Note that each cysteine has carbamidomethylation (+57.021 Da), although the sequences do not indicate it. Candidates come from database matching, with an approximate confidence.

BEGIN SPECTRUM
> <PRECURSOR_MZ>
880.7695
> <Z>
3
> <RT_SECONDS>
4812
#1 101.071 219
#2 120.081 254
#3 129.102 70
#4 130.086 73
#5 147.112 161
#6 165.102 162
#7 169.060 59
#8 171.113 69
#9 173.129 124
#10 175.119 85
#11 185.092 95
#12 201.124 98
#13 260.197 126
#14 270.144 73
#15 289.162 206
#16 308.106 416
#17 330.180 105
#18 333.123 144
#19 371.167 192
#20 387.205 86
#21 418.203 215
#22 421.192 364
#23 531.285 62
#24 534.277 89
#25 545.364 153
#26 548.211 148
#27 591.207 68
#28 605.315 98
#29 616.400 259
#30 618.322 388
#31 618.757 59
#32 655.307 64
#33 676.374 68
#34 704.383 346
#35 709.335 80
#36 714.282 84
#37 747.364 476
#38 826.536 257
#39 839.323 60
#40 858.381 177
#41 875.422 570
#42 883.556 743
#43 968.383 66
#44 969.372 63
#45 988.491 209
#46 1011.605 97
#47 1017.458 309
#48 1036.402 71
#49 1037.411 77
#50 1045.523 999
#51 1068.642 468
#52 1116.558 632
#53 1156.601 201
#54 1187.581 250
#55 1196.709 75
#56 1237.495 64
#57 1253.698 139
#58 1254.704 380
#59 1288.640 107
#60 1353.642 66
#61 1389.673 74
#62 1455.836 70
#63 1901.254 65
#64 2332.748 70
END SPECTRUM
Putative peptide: FCILAVNM(+15.99)SAQTTAAGLQESIENR
ID confidence: 90%
Modifications: oxidation on M8
Formula: C110H182N32O39S2
Calculated mass: 2639.2683 Da
Explained intensity: 54%
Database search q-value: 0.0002
Measured neutral mass: 2639.287 Da
Peak annotations: 1045.52: y9, 1116.56: y10, 875.42: y7, 747.36: y6, 308.11: b2, 618.32: y5, 421.19: b3, 704.38: b6, 120.08: imm(F), 1187.58: y11, 101.07: imm(Q), 418.20: y3, 988.49: y8, 289.16: y2, 858.38: y7-17, 173.13: internal SI-28, 1288.64: y12, 605.32: b5, 201.12: internal SI, 534.28: b4, 387.21: internal CIL, 175.12: y1, 1389.67: y13, 171.11: internal AV, 531.29: y4

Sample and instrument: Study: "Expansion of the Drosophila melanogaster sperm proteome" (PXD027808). Species sampled: Drosophila melanogaster. Sample details: strain: w1118; material: sperm from seminal vesicles; time: 7 days old; medium: cornmeal medium. The sample was digested using trypsin. Acquisition instrument: Q Exactive.